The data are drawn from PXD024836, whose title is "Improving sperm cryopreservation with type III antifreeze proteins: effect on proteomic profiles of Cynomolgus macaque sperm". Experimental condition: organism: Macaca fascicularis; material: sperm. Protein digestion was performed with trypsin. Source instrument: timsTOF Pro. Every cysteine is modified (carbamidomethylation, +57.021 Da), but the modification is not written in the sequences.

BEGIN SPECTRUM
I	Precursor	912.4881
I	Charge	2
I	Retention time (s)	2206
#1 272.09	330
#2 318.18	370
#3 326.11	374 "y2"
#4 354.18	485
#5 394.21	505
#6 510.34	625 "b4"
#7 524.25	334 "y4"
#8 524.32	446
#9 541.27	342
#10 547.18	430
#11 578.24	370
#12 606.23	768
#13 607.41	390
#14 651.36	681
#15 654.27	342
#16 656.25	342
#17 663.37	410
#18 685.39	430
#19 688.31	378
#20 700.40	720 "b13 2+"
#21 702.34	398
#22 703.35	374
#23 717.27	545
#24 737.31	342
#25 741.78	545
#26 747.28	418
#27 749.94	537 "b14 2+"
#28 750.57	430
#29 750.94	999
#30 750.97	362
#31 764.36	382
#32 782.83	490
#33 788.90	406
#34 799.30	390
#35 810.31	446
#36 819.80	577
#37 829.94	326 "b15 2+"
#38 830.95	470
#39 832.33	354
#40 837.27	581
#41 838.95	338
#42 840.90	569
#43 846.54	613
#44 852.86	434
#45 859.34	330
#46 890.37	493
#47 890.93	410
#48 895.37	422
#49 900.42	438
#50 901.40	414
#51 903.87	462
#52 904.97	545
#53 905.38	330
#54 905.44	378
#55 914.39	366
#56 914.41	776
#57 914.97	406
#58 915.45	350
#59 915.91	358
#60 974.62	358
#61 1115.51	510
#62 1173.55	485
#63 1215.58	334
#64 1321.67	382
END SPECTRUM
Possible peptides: {"RKPKPPAPEDLAVVCF": "80%"}